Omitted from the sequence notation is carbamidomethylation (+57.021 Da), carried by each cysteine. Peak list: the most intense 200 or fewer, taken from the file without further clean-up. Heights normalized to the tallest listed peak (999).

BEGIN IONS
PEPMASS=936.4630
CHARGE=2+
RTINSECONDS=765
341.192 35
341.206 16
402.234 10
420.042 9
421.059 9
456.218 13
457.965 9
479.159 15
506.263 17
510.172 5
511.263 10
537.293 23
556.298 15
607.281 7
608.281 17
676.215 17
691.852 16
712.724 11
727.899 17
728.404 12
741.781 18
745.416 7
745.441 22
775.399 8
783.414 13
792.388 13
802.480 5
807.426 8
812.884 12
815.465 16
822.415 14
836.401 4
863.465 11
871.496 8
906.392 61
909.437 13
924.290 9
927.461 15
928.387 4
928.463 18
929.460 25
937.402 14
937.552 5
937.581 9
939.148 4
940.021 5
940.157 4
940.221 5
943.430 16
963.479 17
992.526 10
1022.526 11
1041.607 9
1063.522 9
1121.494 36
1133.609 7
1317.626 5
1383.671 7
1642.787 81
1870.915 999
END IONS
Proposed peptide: TKPHCN[+0.9840]IGTIGHVDHGK [55%]
Observed mass: 1870.911 Da
Fragment matches: 1642.787 y15, 341.192 y3, 927.461 precursor-H2O^2+, 456.218 y4, 909.437 b8, 812.884 y15-H2O^2+, 1133.609 y11, 1317.626 b12

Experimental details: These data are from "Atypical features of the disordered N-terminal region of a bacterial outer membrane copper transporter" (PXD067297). Source species: Caulobacter vibrioides NA1000. Conditions of this sample: strain: NA1000; medium: PYE. Proteins were proteolysed with trypsin. Data acquired on timsTOF Pro.